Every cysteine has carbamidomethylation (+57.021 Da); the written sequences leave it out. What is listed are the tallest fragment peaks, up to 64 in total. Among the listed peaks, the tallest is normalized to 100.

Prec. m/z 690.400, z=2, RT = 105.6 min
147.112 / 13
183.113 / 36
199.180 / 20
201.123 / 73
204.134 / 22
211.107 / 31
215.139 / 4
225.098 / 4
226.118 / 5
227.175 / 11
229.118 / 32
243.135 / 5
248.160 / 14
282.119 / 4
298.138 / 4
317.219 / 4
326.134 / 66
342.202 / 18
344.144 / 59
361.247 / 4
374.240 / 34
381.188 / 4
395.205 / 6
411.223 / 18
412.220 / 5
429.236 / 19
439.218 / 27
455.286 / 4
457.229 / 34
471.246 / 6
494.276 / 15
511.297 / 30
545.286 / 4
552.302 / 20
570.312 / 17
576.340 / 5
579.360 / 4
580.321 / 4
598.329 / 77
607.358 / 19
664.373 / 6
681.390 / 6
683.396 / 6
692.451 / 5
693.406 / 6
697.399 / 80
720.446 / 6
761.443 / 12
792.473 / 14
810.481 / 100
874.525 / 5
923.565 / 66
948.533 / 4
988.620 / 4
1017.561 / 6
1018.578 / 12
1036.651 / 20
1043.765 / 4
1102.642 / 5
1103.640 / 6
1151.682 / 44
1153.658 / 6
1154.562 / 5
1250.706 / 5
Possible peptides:
1) EVDLLLVSHGLGK, 99%
Explained intensity: 82%; Protein: Pyruvate kinase (B9G79_08650, A0A1Z3N867); Species: Bdellovibrio bacteriovorus; Measured neutral mass: 1378.785 Da; Residues whose order the peaks leave open: E1-V2
Peak assignments:
ion	m/z
y(1)	147.112
y(2)	204.134
y(3)	317.219
y(4)	374.240
y(5)	511.297
y(6)	598.329
y(7)	697.399
y(8)	810.481
y(9)	923.565
y(10)	1036.651
y(11)	1151.682
y(11) 2+	576.340
b(2)	229.118
b(3)	344.144
b(4)	457.229
b(5)	570.312
b(6)	683.396
y(5)-NH3	494.276
y(6)-H2O	580.321
y(8)-H2O	792.473
b(2)-H2O	211.107
b(3)-H2O	326.134
b(4)-H2O	439.218
b(5)-H2O	552.302
a(2)	201.123
a(4)	429.236
parent-H2O 2+	681.390
int LL-CO	199.180
int SH	225.098
int LL	227.175
int SHG	282.119
int DLL	342.202
int VSHG	381.188
int SHGL	395.205
int DLLL	455.286
Apparently also in the isolation window: KFDILTEGIITK/2 at m/z 689.40, with y(2) 248.160, y(3) 361.247, y(7) 761.443, y(8) 874.525, b(9) 1017.561

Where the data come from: The sample: organism: Bdellovibrio bacteriovorus; material: cells; extract: whole cell extract; method: Q Exactive, HCD, 120 min gradient. Protease: trypsin. Note that fragmentation was by HCD.